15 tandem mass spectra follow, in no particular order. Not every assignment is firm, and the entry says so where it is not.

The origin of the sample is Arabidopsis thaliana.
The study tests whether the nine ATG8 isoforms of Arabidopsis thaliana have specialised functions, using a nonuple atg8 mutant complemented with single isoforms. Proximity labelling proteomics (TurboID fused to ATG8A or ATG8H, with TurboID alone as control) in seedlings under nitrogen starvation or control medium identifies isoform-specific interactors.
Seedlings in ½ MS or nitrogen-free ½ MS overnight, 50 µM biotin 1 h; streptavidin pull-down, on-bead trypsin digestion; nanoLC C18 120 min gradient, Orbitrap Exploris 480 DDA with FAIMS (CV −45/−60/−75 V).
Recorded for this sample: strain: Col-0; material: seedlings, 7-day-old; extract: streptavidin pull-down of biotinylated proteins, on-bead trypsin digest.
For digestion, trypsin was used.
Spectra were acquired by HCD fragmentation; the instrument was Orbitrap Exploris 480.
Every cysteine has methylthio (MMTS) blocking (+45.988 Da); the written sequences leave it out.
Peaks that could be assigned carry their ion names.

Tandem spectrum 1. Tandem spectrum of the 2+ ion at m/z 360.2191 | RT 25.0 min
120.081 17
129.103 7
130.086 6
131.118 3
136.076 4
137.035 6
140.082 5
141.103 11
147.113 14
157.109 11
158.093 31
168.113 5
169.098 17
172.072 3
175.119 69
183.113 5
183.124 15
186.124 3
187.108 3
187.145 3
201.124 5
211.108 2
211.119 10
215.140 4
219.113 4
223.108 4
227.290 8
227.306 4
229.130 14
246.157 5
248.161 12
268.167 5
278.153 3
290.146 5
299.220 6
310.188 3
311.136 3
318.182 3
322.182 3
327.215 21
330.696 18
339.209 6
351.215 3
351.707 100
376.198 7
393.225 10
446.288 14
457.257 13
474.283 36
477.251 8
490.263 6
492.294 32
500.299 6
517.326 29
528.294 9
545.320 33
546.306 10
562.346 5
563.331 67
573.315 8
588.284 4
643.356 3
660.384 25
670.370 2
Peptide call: unidentified

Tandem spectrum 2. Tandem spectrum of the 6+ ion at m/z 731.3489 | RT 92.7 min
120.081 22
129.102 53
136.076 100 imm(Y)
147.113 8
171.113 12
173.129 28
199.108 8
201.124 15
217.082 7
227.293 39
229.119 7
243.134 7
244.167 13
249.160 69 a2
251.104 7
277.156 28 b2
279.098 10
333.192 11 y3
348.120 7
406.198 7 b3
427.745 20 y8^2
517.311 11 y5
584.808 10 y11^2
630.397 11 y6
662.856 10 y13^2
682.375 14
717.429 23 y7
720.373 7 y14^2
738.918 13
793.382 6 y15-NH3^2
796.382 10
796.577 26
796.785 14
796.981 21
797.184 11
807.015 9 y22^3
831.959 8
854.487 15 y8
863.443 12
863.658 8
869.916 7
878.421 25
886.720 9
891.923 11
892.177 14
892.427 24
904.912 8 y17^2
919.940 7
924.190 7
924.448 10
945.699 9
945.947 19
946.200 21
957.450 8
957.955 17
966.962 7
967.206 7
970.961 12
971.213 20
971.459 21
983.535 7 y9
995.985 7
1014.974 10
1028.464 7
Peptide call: YLEPTSQLLTRPVLDTHGWDHDCGYDGVNAEHSLALASR [strong]
Explained intensity: 35% | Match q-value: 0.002 | Order not shown by the fragments: Y1-L2, P4-H17, G18-D22, C23-Y25, G27-V28, N29-A30, A35-L36, A37-R39

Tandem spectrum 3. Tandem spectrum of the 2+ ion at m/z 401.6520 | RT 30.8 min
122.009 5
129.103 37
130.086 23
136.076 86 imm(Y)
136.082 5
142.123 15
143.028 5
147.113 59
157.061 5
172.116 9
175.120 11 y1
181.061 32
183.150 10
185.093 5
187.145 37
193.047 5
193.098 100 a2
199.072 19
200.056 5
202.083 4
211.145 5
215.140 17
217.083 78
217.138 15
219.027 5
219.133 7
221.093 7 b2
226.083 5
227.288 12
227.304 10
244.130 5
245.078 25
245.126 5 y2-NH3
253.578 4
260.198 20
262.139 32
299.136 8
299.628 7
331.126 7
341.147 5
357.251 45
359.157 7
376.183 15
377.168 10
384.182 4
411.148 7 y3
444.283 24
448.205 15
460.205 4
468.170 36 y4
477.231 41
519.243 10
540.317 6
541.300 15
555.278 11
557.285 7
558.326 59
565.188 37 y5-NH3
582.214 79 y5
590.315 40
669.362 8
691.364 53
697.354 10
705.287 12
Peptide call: GYNGCSR [weak]

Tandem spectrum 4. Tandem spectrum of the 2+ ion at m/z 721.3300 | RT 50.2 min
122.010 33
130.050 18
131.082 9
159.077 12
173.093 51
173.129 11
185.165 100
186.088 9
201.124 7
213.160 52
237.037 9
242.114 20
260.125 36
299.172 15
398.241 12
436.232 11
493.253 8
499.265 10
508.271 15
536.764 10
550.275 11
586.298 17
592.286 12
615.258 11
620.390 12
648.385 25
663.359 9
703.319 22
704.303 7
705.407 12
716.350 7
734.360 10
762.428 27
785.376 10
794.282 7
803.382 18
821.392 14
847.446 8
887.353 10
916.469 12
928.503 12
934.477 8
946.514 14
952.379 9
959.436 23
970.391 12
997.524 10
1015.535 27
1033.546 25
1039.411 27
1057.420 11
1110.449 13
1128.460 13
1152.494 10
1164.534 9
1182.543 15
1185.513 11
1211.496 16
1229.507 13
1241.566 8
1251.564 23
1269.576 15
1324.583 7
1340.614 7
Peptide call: no peptide assigned

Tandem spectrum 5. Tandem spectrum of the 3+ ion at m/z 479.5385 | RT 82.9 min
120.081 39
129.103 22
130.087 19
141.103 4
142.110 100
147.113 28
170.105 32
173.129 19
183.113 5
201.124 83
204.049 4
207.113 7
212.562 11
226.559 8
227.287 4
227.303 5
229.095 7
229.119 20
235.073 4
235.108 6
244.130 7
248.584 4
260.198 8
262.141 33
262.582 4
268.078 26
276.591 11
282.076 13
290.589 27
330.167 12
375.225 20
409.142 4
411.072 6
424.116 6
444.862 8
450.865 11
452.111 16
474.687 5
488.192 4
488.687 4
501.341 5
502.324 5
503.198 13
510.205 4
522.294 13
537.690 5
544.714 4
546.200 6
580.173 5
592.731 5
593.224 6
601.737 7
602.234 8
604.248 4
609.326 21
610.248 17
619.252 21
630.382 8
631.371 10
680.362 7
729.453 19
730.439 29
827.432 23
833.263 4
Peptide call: none found

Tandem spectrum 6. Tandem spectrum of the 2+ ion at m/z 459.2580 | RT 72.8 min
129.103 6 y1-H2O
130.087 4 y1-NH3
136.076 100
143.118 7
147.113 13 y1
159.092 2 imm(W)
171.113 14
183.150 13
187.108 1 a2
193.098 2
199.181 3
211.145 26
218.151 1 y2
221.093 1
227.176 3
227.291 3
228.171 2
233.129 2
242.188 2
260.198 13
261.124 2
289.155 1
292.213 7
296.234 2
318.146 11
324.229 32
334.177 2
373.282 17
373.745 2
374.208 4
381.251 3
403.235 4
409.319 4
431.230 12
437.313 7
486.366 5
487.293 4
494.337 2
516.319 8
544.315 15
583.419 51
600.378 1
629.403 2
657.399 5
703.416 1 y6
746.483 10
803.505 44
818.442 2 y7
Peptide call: VDWSLVAK [moderate]

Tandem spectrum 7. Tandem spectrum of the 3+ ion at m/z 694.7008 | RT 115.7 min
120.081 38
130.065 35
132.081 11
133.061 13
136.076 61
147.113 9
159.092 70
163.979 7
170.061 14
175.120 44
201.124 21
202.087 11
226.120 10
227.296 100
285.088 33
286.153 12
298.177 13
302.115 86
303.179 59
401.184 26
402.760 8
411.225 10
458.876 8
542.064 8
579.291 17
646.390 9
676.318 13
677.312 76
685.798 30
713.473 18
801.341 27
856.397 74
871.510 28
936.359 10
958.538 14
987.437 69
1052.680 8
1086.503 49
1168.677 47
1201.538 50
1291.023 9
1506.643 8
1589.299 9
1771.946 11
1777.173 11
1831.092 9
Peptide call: no peptide assigned

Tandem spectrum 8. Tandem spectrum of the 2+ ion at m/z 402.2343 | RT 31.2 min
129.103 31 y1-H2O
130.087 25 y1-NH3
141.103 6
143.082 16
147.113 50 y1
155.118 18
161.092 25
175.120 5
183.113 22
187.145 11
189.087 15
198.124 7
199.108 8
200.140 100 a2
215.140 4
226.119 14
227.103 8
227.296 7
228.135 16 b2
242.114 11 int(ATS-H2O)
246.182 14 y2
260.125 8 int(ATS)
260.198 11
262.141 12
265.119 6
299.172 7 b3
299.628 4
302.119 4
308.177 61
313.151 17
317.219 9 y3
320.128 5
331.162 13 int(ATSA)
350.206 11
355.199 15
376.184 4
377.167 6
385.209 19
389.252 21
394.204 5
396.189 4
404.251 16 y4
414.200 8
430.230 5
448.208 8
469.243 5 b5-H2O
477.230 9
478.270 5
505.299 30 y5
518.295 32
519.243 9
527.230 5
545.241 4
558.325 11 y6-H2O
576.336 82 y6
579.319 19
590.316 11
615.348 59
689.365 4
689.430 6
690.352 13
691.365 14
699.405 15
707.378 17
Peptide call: NLATSAVK [very strong]
Explained intensity: 41% | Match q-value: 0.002 | Order not shown by the fragments: N1-L2

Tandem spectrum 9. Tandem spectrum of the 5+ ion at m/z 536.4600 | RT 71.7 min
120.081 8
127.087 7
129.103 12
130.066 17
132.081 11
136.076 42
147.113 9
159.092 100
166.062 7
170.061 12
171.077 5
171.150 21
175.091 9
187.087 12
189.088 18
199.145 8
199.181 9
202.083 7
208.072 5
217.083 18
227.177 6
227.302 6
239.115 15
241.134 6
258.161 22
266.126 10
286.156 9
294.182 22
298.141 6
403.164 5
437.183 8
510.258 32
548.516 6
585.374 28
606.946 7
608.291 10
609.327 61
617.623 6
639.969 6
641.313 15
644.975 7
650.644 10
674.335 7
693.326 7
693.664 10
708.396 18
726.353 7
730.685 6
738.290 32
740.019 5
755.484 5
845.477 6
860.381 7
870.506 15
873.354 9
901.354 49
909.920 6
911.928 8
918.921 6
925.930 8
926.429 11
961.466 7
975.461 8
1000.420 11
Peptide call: not identified

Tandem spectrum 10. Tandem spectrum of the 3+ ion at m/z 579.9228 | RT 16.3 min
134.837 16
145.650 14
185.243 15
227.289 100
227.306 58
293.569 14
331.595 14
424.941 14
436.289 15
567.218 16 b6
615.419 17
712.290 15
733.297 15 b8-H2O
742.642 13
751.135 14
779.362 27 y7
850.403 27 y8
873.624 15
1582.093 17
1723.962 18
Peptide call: HGGGEEPSHASTSNSQR [weak]

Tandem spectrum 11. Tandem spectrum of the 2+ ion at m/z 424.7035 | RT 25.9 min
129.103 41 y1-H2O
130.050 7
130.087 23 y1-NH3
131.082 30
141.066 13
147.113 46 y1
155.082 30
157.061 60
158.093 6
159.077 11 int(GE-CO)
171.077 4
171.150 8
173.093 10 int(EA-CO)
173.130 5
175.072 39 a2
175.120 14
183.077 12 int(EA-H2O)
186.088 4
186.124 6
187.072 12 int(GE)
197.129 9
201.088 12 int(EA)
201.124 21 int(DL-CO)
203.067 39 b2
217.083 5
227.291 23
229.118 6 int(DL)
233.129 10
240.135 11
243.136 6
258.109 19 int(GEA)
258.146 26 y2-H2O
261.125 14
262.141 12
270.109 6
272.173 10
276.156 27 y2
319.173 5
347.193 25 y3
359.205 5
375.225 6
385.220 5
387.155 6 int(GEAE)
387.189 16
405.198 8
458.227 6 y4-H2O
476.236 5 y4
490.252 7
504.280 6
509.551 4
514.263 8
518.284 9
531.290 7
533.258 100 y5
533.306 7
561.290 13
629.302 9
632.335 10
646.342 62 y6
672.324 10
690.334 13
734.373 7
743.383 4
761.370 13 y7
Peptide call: SDLGEAEK [very strong]
Explained intensity: 55% | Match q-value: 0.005 | Order not shown by the fragments: none

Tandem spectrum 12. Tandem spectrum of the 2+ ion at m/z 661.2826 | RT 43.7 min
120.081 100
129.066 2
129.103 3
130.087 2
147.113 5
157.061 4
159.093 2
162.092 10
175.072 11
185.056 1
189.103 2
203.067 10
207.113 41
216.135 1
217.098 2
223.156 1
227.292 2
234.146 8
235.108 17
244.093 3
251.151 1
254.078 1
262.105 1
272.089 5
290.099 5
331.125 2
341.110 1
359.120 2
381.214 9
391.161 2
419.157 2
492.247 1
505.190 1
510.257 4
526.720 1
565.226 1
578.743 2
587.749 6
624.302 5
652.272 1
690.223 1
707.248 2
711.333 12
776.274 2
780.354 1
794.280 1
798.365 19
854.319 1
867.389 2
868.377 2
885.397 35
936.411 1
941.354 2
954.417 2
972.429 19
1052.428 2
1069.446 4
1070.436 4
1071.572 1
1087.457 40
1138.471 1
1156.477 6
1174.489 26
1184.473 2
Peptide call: unassigned

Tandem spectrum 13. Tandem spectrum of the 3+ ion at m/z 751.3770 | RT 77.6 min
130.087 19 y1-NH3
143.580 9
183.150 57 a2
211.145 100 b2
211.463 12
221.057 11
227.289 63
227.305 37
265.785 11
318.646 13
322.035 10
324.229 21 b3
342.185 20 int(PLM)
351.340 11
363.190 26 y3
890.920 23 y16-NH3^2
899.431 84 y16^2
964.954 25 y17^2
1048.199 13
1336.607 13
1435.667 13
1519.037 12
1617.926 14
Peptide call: LPLMPELEESNHTAEVVSEK [weak]

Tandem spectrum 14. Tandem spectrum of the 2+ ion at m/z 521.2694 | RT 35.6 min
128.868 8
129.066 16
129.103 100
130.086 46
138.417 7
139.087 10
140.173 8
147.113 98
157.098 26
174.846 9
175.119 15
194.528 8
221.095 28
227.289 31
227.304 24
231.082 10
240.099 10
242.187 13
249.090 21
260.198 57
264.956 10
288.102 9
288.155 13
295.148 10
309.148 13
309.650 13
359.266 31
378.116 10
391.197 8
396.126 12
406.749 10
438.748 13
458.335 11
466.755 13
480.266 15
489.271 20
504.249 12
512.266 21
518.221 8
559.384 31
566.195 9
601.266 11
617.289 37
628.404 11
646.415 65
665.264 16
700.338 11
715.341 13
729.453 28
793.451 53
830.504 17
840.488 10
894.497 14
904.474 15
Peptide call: not identified

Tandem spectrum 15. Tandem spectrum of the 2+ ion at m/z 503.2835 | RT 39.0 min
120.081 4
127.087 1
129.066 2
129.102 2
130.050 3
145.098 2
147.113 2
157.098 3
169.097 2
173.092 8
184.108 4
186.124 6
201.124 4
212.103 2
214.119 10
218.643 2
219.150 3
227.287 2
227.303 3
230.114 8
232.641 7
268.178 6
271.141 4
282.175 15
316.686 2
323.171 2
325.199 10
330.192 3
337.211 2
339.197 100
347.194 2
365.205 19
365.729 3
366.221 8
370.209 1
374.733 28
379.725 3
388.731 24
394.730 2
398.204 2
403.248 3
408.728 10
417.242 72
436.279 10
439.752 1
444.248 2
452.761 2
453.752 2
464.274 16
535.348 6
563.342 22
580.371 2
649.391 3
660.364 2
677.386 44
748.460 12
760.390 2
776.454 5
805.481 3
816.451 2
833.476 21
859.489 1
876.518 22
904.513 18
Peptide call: no confident match